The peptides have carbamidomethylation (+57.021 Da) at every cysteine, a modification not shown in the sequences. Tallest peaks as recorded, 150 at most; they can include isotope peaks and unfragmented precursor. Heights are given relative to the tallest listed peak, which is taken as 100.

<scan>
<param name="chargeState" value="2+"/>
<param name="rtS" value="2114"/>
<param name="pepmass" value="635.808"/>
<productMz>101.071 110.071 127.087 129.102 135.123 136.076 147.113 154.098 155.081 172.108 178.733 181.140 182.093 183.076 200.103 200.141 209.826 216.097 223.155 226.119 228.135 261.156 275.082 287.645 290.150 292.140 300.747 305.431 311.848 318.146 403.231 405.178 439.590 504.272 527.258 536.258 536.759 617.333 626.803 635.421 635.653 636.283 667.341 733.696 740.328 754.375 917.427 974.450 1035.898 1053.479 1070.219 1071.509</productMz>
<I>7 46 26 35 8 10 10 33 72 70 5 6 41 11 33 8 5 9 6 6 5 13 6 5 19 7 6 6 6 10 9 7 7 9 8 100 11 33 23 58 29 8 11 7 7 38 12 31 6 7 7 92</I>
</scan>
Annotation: 147.113 (y1 +K), 261.156 (y2 +N), 403.231 (y4 +AA), 504.272 (y5 +T), 667.341 (y6 +Y), 754.375 (y7 +S), 917.427 (y8 +Y), 974.450 (y9 +G), 1071.509 (y10 +P), 536.258 (y10 2+), 200.103 (b2 +QA), 129.102 (y1-H2O), 527.258 (y10-H2O 2+), 182.093 (b2-H2O), 183.076 (b2-NH3), 101.071 (a1), 172.108 (a2), 626.803 (precursor-H2O 2+), 127.087 (int(PG-CO)), 155.081 (int(PG)), 226.119 (int(APG)), 318.146 (int(PGY)), 405.178 (int(PGYS)), 136.076 (imm. Y), 536.759 (y10 2+ iso1)
Plausible peptides:
1. QAPGYSYTAANK (prob. 99%)
Chemical formula: C56H83N15O19; Monoisotopic mass: 1269.5990 Da; Share of listed intensity explained: 66%; Precursor neutral mass: 1269.601 Da

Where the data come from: The specimen is from Homo sapiens. Conditions of this sample: strain: HCA2-hTert; material: primary fibroblasts; genotype: ATG7 knockout; treatment: heavy SILAC labeling (13C6 Arg, 13C6 Lys); time: 6 days of labeling; medium: SILAC MEM with 15% dialyzed FBS; setting: confluent quiescent culture. Fragmentation = HCD.